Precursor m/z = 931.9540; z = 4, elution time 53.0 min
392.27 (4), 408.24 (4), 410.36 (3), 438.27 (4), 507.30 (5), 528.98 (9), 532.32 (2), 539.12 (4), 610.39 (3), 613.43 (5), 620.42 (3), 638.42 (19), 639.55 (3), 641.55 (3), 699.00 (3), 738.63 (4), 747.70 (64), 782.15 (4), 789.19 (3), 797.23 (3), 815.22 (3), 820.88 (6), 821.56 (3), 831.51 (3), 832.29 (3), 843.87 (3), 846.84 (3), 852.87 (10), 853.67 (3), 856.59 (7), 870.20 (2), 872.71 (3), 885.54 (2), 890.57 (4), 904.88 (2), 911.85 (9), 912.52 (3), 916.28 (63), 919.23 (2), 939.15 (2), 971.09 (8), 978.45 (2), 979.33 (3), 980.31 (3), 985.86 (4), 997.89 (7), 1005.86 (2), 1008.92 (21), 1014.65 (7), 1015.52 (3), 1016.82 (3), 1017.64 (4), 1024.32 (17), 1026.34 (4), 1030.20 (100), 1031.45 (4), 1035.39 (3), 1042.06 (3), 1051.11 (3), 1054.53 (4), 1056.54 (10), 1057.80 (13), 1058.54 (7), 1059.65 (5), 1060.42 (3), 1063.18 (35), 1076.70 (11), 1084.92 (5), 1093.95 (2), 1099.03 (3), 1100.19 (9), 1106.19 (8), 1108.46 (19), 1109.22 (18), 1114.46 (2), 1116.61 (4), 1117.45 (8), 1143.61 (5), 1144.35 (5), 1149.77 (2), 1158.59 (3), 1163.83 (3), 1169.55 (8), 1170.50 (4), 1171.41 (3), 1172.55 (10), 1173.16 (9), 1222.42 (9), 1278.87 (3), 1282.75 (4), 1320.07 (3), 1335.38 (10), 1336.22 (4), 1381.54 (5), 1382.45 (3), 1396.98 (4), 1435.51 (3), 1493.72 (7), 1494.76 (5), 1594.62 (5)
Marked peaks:
* 613.43 = y_4
* 856.59 = y_6 +GW
* 1056.54 = y_8 +AE
* 528.98 = y_8²⁺
* 1493.72 = y_12
* 747.70 = y_12²⁺
* 971.09 = y_16²⁺
* 1014.65 = y_17²⁺ +S
* 1057.80 = y_18²⁺ +S
* 1108.46 = y_19²⁺ +T
* 1172.55 = y_20²⁺ +K
* 1222.42 = y_21²⁺ +V
* 852.87 = y_22³⁺ +I
* 1030.20 = y_27³⁺
* 1063.18 = y_28³⁺ +V
* 410.36 = b_4
* 638.42 = b_6 +EV
* 1054.53 = b_10
* 1169.55 = b_11 +D
* 1282.75 = b_12 +I
* 1116.61 = b_21²⁺
* 1335.38 = b_25²⁺
* 392.27 = b_4-H2O
* 639.55 = b_6 13C
* 1170.50 = b_11 13C
* 1494.76 = y_12 13C
Shortlist:
1. (-17.03)-QGKLEVPGYVDIVKTSSGNEM(+15.99)PPQDAEGWFYKR	secure, 99%
Formula: C167H250N42O53S | Monoisotopic mass: 3723.7879 Da | Mass error: -0.3 ppm | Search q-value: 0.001 | Order not fixed by the main ion series: Q1-L4, P7-V10, G18-M21, P22-D25, A26-E27, G28-W29, F30-R33

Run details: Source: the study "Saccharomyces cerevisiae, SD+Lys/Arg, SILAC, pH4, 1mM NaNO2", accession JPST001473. The specimen is from Saccharomyces cerevisiae. Digest: trypsin. Acquisition: CID on LTQ Orbitrap. Fragment masses are of low resolution, good to about 0.5 m/z.